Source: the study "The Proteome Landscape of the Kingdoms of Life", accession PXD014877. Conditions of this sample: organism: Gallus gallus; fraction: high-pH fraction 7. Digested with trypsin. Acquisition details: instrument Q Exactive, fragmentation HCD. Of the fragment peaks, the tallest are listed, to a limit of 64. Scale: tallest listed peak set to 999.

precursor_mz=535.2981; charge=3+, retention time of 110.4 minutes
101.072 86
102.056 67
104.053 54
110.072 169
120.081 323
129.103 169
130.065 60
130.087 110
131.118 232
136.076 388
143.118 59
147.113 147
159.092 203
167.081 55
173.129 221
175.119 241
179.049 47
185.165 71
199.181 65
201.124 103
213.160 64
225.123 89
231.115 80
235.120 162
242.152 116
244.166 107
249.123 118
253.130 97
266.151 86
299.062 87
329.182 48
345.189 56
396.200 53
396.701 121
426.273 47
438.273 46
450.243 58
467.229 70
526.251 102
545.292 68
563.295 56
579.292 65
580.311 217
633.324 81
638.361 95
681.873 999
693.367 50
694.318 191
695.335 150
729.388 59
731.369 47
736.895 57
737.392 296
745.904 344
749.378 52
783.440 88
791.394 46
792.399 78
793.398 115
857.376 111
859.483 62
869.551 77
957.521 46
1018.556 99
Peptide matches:
- LQSTRPIIDLYER [99%]
Modifications: none
Elemental formula: C71H118N20O22
Calculated mass: 1602.8730 Da
Mass error: -0.3 ppm
Intensity explained: 44%
Peptide ends: one end was not made by the enzyme
Fragment ions:
* 101.072 = imm. Q
* 102.056 = imm. E
* 136.076 = imm. Y
* 175.119 = y(1)
* 225.123 = b(2)-NH3
* 242.152 = b(2)
* 329.182 = b(3)
* 345.189 = internal STR
* 396.200 = y(6)-NH3(2+)
* 467.229 = y(3)
* 580.311 = y(4)
* 638.361 = y(10)(2+)
* 681.873 = y(11)(2+)
* 695.335 = y(5)
* 736.895 = y(12)-H2O(2+)
* 737.392 = y(12)-NH3(2+)
* 745.904 = y(12)(2+)
* 791.394 = y(6)-NH3
* 1018.556 = y(8)